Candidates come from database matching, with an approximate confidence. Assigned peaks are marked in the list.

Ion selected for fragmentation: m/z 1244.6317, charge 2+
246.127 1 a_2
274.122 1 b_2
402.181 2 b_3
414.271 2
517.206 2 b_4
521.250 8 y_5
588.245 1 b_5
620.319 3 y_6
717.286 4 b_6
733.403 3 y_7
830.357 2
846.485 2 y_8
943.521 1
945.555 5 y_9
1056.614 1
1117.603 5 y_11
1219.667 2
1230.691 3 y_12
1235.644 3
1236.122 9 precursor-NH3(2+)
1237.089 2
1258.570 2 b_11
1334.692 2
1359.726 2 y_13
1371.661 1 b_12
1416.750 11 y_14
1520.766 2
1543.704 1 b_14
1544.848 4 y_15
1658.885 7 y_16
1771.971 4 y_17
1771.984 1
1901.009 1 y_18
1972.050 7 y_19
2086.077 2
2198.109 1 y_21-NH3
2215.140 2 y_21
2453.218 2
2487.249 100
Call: C[Carbamidomethyl]LQDAEINKGEIGDVLLVGGMTR
Certainty: secure
Precursor mass error: +1.1 ppm; Share of listed intensity explained: 44%; Backbone bonds with an ion: 16 of 22; Neutral mass: 2487.249 Da; Residues whose order the peaks leave open: C1-L2, G13-D14, G19-R23

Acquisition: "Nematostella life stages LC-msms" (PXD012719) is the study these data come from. The sample was sourced from Nematostella vectensis. Peptides were generated by digestion with trypsin. Instrument: Q Exactive. Processing: isotope clusters collapsed and converted to charge 1; other peaks left as measured.